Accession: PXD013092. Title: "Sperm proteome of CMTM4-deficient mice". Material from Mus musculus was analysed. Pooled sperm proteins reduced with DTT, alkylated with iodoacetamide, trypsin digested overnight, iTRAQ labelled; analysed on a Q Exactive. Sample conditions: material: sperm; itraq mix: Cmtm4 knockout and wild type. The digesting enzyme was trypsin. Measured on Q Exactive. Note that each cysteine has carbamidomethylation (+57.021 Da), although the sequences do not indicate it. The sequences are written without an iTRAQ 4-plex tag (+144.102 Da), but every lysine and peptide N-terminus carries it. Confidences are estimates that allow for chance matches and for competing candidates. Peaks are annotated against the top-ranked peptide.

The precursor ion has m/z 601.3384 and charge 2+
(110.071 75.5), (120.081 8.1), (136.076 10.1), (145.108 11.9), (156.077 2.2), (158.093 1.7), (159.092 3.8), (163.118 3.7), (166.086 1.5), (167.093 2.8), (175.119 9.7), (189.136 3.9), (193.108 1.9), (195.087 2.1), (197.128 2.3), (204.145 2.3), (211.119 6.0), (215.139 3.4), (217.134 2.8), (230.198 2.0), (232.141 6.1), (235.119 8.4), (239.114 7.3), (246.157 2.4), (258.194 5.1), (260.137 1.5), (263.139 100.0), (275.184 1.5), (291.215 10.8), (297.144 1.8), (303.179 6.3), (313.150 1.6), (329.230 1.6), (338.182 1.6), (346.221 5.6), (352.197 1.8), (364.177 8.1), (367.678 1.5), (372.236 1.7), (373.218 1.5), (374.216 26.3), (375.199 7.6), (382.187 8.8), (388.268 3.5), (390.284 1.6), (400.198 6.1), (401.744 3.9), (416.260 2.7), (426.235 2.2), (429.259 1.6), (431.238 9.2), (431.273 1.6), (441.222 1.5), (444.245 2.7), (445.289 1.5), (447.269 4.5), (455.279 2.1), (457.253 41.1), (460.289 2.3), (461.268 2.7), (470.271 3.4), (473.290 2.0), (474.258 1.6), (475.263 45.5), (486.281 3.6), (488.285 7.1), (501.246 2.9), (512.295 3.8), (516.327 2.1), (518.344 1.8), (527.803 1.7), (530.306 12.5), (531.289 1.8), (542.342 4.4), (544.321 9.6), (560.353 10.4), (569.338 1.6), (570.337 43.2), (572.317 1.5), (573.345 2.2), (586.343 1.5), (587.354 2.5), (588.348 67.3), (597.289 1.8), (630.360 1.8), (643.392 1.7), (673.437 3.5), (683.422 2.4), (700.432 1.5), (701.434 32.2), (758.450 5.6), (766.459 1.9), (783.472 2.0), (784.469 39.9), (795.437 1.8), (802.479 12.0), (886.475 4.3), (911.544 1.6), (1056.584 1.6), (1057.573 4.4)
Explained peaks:
* 166.086 = y1 +F
* 263.139 = y2 +P
* 400.198 = y3 +H
* 501.246 = y4 +T
* 232.141 = b1 +S
* 303.179 = b2 +A
* 374.216 = b3 +A
* 475.263 = b4 +T
* 588.348 = b5 +L
* 701.434 = b6 +I
* 802.479 = b7 +T
* 470.271 = b8^2 +H
* 382.187 = y3-H2O
* 457.253 = b4-H2O
* 570.337 = b5-H2O
* 683.422 = b6-H2O
* 784.469 = b7-H2O
* 461.268 = b8-H2O^2
* 204.145 = a1
* 275.184 = a2
* 346.221 = a3
* 447.269 = a4
* 560.353 = a5
* 673.437 = a6
* 197.128 = internal TL-H2O
* 211.119 = internal TH-CO
* 215.139 = internal TL
* 235.119 = internal HP
* 239.114 = internal TH
* 352.197 = internal ITH
* 110.071 = immonium H
* 120.081 = immonium F
* 145.108 = intact tag
Shortlist:
* SAATLITHPF (0.99)
PTMs: only the fixed ones
Chemical formula: C53[13C]3H88N13[15N]O15
Theoretical neutral mass: 1200.6625 Da
Precursor mass error: -0.2 ppm
Intensity explained: 73%
Source protein: Mitochondrial carrier homolog 2 (Mtch2, Q791V5)
Position in protein: 132-141
Species: Mus musculus
Measured neutral mass: 1200.662 Da
Termini: one end was not made by the enzyme
Order not shown by the fragments: none